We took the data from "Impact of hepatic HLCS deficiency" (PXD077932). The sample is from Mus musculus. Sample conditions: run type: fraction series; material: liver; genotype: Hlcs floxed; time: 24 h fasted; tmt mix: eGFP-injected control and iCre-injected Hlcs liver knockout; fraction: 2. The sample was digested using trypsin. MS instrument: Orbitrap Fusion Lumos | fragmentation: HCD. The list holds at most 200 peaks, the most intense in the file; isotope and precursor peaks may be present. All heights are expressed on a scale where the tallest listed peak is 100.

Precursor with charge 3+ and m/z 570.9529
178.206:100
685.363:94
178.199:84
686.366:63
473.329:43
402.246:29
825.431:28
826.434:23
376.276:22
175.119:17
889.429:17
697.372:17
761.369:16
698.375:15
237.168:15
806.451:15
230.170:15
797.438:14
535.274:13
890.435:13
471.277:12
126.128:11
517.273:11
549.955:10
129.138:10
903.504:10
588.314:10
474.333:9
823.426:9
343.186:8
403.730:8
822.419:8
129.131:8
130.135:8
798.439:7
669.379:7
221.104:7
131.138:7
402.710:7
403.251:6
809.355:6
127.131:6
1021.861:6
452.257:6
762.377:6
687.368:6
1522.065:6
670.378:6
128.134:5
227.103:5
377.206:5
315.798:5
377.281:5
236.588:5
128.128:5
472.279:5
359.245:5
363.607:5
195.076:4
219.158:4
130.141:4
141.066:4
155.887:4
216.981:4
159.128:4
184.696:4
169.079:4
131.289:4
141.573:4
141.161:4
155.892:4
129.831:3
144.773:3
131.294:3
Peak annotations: 175.119 = y1, 402.246 = y3, 517.273 = y4, 588.314 = y5, 685.363 = y6, 343.186 = y6^2, 822.419 = y7, 377.206 = b1, 535.274 = b3, 761.369 = b5, 889.429 = b6, 402.710 = y7-H2O^2, 471.277 = b3-CH4SO, 697.372 = b5-CH4SO, 825.431 = b6-CH4SO, 230.170 = whole tag, 126.128 = tag reporter, 127.131 = tag reporter, 128.128 = tag reporter, 128.134 = tag reporter, 129.131 = tag reporter, 129.138 = tag reporter, 130.135 = tag reporter, 130.141 = tag reporter, 131.138 = tag reporter, 403.251 = y3+i, 472.279 = b3-CH4SO+i, 686.366 = y6+i, 687.368 = y6+2i, 698.375 = b5-CH4SO+i, 762.377 = b5+i, 826.434 = b6-CH4SO+i, 890.435 = b6+i
First choice: (+229.16)-M(+15.99)ASPEQHPADLNR, 99%
PTMs: a TMT 6/10/11-plex tag on the N-terminus and oxidation on M1; Elemental formula: C68[13C]4H116N21[15N]O24S; Monoisotopic mass: 1709.8358 Da; Intensity explained: 52%; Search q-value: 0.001; From protein: Tyrosine-protein phosphatase non-receptor type 12 (Ptpn12, P35831); Residues: 394-406; Taxon: Mus musculus; Neutral mass: 1709.837 Da; Specificity: one end was not made by the enzyme; Order not fixed by the main ion series: A2-S3, P4-E5, L11-N12